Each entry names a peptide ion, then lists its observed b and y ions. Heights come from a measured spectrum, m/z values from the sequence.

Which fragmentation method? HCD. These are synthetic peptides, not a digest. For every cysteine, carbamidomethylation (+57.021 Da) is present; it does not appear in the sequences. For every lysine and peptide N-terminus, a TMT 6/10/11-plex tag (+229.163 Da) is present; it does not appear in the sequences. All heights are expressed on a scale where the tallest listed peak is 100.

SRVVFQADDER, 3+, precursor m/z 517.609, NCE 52
[304.16, 100] = y2+
[175.12, 71] = y1+
[237.16, 35] = b2++
[419.19, 11] = y3+
[317.20, 10] = b1+
[473.79, 7] = b6++
[336.22, 6] = b4++
[409.76, 6] = b5++
[473.30, 5] = b2+
[605.25, 4] = y5+
[286.69, 3] = b3++
[534.22, 2] = y4+
[566.82, 2] = b8++
[572.37, 2] = b3+
[671.44, 2] = b4+
[818.51, 2] = b5+
[880.38, 2] = y7+
[733.31, 1] = y6+
[979.45, 1] = y8+

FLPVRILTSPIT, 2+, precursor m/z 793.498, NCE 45
[377.24, 100] = b1+
[490.32, 99] = b2+
[686.44, 15] = b4+
[330.20, 11] = y3+
[233.15, 7] = y2+
[1096.67, 7] = y10+
[587.38, 5] = b3+
[478.32, 4] = b6++
[534.86, 4] = b7++
[628.90, 4] = b9++
[1209.76, 4] = y11+
[842.54, 3] = b5+
[120.07, 2] = y1+
[417.23, 2] = y4+
[585.38, 2] = b8++
[677.43, 1] = b10++
[900.55, 1] = y8+
[955.63, 1] = b6+
[999.62, 1] = y9+
[1256.79, 1] = b9+

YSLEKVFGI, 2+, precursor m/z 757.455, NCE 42
[540.33, 100] = b5++
[722.39, 90] = b4+
[480.27, 88] = b2+
[393.23, 86] = b1+
[589.86, 49] = b6++
[593.35, 47] = b3+
[921.56, 33] = y6+
[792.52, 24] = y5+
[663.40, 18] = b7++
[1121.68, 14] = y8+
[691.91, 10] = b8++
[1034.64, 6] = y7+
[189.12, 5] = y2+
[336.19, 3] = y3+
[132.10, 2] = y1+
[1079.65, 2] = b5+

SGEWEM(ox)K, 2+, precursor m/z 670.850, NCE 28
[503.27, 100] = b3+
[818.39, 60] = b5+
[523.31, 56] = y2+
[376.28, 46] = y1+
[317.20, 41] = b1+
[838.43, 41] = y4+
[652.35, 30] = y3+
[689.35, 27] = b4+
[374.22, 18] = b2+
[1024.50, 15] = y6+
[965.42, 8] = b6+

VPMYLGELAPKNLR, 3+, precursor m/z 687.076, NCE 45
[329.24, 100] = b1+
[557.33, 37] = b3+
[175.12, 31] = y1+
[720.40, 27] = b4+
[856.56, 22] = y5+
[1226.74, 18] = y9+
[927.59, 13] = y6+
[428.78, 11] = y5++
[1040.68, 9] = y7+
[520.84, 8] = y7++
[890.50, 8] = b6+
[288.20, 7] = y2+
[426.29, 7] = b2+
[1339.83, 7] = y10+
[402.25, 6] = y3+
[464.30, 6] = y6++
[751.95, 6] = y11++
[1019.54, 6] = b7+
[613.87, 5] = y9++
[833.48, 5] = b5+
[865.99, 5] = y13++
[670.42, 3] = y10++
[1169.72, 3] = y8+
[1502.89, 3] = y11+
[585.36, 2] = y8++
[759.50, 2] = y4+
[817.47, 1] = y12++

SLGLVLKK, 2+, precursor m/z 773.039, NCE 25
[376.28, 100] = y1+
[846.62, 88] = y3+
[699.46, 84] = b5+
[430.29, 72] = b2+
[1169.80, 70] = b7+
[945.69, 69] = y4+
[600.39, 68] = b4+
[1115.79, 68] = y6+
[733.53, 57] = y2+
[585.40, 54] = b7++
[812.54, 46] = b6+
[317.20, 36] = b1+
[614.94, 33] = y7++
[1058.77, 29] = y5+
[1228.88, 27] = y7+
[487.31, 23] = b3+
[558.40, 19] = y6++

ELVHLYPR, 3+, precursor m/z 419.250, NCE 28
[354.72, 100] = b4++
[571.37, 69] = b3+
[343.19, 66] = y5++
[548.32, 64] = y4+
[435.24, 53] = y3+
[472.30, 35] = b2+
[411.26, 19] = b5++
[272.17, 17] = y2+
[359.21, 10] = b1+
[175.12, 9] = y1+
[685.38, 9] = y5+
[708.42, 6] = b4+
[492.79, 5] = b6++
[392.73, 2] = y6++
[449.27, 2] = y7++
[274.66, 1] = y4++

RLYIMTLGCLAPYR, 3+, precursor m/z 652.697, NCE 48
[175.12, 100] = y1+
[435.24, 44] = y3+
[331.71, 42] = b3++
[193.64, 35] = b1++
[388.26, 29] = b4++
[386.27, 28] = b1+
[836.41, 27] = y7+
[504.30, 23] = b6++
[662.42, 23] = b3+
[453.78, 22] = b5++
[619.36, 19] = y5+
[775.50, 18] = b4+
[250.18, 14] = b2++
[338.18, 14] = y2+
[589.35, 14] = b8++
[560.84, 9] = b7++
[779.39, 9] = y6+
[499.36, 8] = b2+
[949.49, 8] = y8+
[906.54, 6] = b5+
[1007.59, 5] = b6+
[1050.54, 4] = y9+
[218.12, 3] = y3++

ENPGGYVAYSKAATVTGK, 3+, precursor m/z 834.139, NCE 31
[473.26, 100] = b2+
[359.21, 67] = b1+
[534.34, 67] = y3+
[1014.58, 67] = y16++
[734.46, 33] = y5+
[812.94, 33] = b11++
[848.46, 33] = b12++
[883.98, 33] = b13++

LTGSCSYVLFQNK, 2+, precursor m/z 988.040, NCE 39
[343.25, 100] = b1+
[376.28, 57] = y1+
[998.48, 49] = b7+
[765.45, 47] = y4+
[490.32, 44] = y2+
[618.38, 42] = y3+
[1097.55, 39] = b8+
[878.53, 36] = y5+
[444.30, 30] = b2+
[835.42, 29] = b6+
[588.36, 24] = b4+
[748.39, 22] = b5+
[1210.63, 22] = b9+
[977.60, 17] = y6+
[501.32, 16] = b3+
[1140.66, 6] = y7+
[1357.70, 6] = b10+
[1227.69, 5] = y8+
[1387.72, 4] = y9+
[1531.78, 3] = y11+

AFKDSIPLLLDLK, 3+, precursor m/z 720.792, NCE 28
[560.84, 100] = b6++
[722.45, 59] = b9++
[836.51, 35] = b11++
[460.78, 32] = b4++
[778.99, 29] = b10++
[520.85, 28] = y7++
[1040.69, 28] = y7+
[665.91, 27] = b8++
[489.36, 26] = y2+
[717.47, 25] = y4+
[604.39, 24] = y3+
[376.28, 12] = y1+
[830.55, 10] = y5+
[1120.68, 10] = b6+
[504.30, 8] = b5++
[609.37, 7] = b7++
[893.05, 7] = b12++
[1240.81, 5] = y9+

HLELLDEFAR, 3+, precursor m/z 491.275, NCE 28
[637.29, 100] = y5+
[305.18, 76] = b3++
[361.72, 74] = b4++
[609.36, 67] = b3+
[750.38, 48] = y6+
[722.44, 47] = b4+
[367.23, 34] = b1+
[522.27, 34] = y4+
[863.46, 23] = y7+
[393.22, 20] = y3+
[475.78, 18] = b6++
[480.31, 18] = b2+
[175.12, 8] = y1+
[375.69, 6] = y6++
[418.27, 6] = b5++
[246.16, 5] = y2+
[540.30, 5] = b7++
[240.66, 4] = b2++
[992.50, 4] = y8+
[432.23, 3] = y7++
[835.52, 3] = b5+
[184.12, 1] = b1++